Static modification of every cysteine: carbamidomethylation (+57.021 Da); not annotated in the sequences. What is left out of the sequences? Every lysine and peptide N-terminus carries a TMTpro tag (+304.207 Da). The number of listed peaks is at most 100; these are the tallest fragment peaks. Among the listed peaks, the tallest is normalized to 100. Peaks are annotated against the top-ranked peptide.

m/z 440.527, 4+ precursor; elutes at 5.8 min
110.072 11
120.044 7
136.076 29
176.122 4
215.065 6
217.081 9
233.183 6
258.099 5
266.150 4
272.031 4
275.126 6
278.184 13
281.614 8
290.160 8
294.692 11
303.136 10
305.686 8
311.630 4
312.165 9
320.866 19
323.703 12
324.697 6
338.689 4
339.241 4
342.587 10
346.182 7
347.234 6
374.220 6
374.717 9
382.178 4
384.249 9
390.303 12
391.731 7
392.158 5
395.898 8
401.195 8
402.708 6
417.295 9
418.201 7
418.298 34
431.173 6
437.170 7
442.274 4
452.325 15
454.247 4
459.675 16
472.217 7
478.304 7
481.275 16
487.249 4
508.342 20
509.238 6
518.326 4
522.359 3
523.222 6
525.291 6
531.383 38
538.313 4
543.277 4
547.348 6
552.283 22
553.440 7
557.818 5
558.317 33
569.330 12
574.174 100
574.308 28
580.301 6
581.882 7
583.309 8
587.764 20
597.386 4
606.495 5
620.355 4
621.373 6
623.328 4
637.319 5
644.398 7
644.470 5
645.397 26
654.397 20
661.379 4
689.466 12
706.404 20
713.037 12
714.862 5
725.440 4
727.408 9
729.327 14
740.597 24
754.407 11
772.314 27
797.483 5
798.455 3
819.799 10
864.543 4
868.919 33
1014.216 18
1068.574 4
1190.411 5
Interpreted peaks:
- 508.342: y2 +GK
- 645.397: y3 +H
- 391.731: y4^2 +H
- 558.317: y7^2 +YGL
- 418.298: b1 +L
- 531.383: b2 +L
- 644.470: b3 +L
- 864.543: b5 +YG
- 390.303: a1
- 110.072: immonium H
- 136.076: immonium Y
Peptide: LLLYGLHHGK
ID confidence: very strong, 99%
Molecular formula: C71[13C]14H137N17[15N]4O18
Bonds covered: 7 of 9

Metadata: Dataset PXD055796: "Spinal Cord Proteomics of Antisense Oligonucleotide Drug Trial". The sample under study is from Homo sapiens. Sample conditions: run type: fraction series; material: spinal cord tissue; extract: high-pH reversed-phase peptide fraction; fraction: 55. For digestion, trypsin was used. MS/MS on Orbitrap Astral, fragmentation by HCD.